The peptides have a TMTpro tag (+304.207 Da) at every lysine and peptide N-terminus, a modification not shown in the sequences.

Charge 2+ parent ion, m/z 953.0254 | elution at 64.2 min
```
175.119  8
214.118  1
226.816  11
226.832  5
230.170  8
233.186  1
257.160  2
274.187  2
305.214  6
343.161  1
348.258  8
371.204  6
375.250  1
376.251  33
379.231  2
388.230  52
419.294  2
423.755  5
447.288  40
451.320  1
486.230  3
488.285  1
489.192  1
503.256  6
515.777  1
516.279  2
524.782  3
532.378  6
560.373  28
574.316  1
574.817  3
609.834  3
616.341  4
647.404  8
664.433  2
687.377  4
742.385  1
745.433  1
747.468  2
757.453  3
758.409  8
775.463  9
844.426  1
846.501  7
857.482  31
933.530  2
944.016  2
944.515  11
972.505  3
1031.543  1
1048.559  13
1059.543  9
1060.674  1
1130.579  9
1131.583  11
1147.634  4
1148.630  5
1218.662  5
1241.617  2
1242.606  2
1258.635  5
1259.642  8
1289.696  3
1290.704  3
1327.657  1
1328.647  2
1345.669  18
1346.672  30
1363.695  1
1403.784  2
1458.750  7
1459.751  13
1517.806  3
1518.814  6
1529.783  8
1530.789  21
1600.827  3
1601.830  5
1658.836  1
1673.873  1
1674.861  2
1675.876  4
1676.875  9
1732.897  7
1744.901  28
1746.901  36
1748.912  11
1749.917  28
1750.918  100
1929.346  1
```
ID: AAISQASDVAALDNVR
Conf.: secure
Modified residues: only the fixed ones
Precursor error: +3.9 ppm
Backbone bonds with an ion: 15 of 15
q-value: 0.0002
Order taken from the database: none
Ions assigned:
388.230 y3
447.288 b2
376.251 b1
857.482 y8
560.373 b3
1345.669 y13
1048.559 b8
944.515 precursor-NH3++
1131.583 y11 isotope
1130.579 y11
775.463 b5
1059.543 y10
175.119 y1
758.409 y7
1529.783 y15
647.404 b4
348.258 a1
846.501 b6
1458.750 y14
305.214 whole tag
503.256 y4
371.204 y3-NH3
532.378 a3
1148.630 b9 isotope
1218.662 b10
1258.635 y12
1147.634 b9
687.377 y6
616.341 y5
972.505 y9
1290.704 b11 isotope
1517.806 b13
1289.696 b11
486.230 y4-NH3
757.453 b5-H2O
933.530 b7
274.187 y2
944.016 precursor-H2O++
419.294 a2
747.468 a5
1241.617 y12-NH3
1328.647 y13-NH3
257.160 y2-NH3
343.161 int LDN
214.118 int NV
1327.657 y13-H2O

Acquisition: The peptides result from digestion with trypsin. Data were collected on Orbitrap Fusion Lumos.